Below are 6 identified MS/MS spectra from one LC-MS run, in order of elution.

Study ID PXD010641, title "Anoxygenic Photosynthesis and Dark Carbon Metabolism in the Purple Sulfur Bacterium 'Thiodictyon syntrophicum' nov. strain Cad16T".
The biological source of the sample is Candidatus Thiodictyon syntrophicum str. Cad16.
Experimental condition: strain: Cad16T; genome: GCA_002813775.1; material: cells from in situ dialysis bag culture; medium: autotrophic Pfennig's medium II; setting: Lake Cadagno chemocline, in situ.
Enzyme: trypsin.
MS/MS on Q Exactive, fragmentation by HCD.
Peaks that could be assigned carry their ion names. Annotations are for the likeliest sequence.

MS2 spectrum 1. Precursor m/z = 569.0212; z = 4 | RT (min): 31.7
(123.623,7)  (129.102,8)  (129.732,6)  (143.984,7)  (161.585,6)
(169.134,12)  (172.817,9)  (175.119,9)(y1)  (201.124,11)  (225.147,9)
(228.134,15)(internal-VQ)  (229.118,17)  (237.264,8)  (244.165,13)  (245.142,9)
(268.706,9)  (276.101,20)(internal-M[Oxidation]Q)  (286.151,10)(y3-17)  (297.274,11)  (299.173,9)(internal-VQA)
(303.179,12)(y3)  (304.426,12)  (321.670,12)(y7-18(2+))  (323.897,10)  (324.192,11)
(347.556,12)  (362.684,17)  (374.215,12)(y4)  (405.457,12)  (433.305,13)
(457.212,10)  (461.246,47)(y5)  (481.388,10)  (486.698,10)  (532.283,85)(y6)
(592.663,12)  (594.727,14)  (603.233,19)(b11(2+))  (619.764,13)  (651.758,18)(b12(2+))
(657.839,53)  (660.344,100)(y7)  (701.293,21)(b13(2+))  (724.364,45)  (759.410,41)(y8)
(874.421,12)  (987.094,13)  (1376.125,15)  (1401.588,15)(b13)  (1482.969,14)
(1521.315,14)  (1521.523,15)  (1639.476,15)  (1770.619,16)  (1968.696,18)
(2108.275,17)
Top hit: AM[Oxidation]M[Oxidation]QAAHETDSPVIVQASAGAR
Confidence: 0.90
Other contenders: none close
Modifications: oxidation on M2 and oxidation on M3 | Share of listed intensity explained: 45% | Measured neutral mass: 2272.056 Da | Residues the ladder does not order: A1-S11, G20-A21

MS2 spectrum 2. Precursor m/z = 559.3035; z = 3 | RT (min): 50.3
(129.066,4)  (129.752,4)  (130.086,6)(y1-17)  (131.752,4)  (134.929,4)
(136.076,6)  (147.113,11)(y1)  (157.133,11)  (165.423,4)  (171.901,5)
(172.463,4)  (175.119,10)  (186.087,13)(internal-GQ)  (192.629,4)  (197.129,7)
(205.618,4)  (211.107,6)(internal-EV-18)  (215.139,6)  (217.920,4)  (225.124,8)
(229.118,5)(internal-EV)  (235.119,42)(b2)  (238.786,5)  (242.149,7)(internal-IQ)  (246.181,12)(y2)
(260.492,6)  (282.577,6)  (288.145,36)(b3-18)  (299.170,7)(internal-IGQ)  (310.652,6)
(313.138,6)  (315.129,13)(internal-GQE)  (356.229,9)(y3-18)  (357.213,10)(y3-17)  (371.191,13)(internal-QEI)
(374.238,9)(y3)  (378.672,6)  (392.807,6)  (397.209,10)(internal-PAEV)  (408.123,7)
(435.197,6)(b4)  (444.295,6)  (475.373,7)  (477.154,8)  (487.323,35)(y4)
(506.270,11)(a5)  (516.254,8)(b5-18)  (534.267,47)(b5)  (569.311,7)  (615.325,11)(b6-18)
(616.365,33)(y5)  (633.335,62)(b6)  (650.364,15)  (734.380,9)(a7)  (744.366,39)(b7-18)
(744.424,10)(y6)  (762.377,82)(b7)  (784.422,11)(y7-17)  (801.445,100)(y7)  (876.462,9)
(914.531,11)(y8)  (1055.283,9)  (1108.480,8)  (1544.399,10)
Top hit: HPAEVVEIGQEIQVK
Confidence: 0.99
Other contenders: none close
Modifications: none | Share of listed intensity explained: 76% | Measured neutral mass: 1674.889 Da | Residues the ladder does not order: H1-P2, A3-E4

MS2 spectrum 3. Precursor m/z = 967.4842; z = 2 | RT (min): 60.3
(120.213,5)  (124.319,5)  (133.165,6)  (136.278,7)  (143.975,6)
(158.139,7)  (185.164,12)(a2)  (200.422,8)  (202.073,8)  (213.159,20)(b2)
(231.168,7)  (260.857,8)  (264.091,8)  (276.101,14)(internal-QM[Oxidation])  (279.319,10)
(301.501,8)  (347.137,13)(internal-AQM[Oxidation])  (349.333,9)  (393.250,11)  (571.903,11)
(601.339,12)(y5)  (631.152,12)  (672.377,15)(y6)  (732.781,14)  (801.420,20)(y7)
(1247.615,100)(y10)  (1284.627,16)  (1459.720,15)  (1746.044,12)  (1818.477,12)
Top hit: LVAQM[Oxidation]QPWYEAQGLQR
Confidence: 0.90
Other contenders: none close
Modifications: oxidation on M5 | Share of listed intensity explained: 50% | Measured neutral mass: 1932.954 Da | Residues the ladder does not order: L1-V2, A3-Q6, P7-Y9, Q12-R16

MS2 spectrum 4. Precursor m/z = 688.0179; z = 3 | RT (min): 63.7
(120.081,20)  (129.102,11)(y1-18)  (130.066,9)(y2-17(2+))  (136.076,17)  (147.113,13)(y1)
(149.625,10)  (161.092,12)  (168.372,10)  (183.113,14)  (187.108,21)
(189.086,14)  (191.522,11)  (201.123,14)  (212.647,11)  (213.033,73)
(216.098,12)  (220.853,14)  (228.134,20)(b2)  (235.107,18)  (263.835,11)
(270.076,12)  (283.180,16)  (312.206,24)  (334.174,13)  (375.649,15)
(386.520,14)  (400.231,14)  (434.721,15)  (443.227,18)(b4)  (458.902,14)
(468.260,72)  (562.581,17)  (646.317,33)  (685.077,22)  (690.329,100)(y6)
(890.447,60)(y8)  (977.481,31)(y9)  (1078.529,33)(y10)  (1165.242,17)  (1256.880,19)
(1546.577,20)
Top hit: INTNIGNSAVTSSIADEVEK
Confidence: 0.90
Other contenders: none close
Modifications: none | Share of listed intensity explained: 32% | Measured neutral mass: 2061.032 Da | Residues the ladder does not order: I1-N2, T3-N4, I5-V10, S13-I14, A15-E19

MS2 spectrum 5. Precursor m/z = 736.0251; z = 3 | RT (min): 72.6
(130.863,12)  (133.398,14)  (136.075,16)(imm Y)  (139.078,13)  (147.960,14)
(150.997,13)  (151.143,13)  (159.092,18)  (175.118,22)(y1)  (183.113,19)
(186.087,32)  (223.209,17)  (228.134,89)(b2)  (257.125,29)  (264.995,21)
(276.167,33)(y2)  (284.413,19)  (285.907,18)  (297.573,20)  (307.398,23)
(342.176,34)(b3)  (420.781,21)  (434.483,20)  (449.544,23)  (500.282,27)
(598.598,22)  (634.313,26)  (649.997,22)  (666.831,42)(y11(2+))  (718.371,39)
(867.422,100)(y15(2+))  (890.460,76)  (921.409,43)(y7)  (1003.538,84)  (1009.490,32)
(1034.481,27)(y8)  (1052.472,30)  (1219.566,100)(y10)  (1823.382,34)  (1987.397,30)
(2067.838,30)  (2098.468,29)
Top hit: INNMSNSLLGQLEHSYETR
Confidence: 0.99
Other contenders: none close
Modifications: none | Share of listed intensity explained: 37% | Measured neutral mass: 2205.053 Da | Residues the ladder does not order: I1-N2, S5-L8, G10-Q11, E13-E17

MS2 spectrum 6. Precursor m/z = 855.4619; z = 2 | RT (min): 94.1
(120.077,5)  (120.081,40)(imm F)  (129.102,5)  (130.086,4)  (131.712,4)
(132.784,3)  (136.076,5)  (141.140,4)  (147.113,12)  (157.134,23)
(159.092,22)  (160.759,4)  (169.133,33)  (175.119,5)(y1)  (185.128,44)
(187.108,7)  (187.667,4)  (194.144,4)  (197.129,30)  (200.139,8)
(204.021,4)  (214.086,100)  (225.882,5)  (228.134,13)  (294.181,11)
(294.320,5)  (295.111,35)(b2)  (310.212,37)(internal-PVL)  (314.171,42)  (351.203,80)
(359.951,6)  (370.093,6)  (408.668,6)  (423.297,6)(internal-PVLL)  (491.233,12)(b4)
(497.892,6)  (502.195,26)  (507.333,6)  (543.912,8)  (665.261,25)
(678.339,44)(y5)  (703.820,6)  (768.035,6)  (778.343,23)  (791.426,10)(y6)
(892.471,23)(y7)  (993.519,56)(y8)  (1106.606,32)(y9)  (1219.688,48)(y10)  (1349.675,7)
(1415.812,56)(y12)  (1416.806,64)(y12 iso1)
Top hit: FM[Oxidation]PVLLTTLPFMQR
Confidence: 0.99
Other contenders: none close
Modifications: oxidation on M2 | Share of listed intensity explained: 43% | Measured neutral mass: 1708.909 Da | Residues the ladder does not order: F1-M2, P3-V4, P10-Q13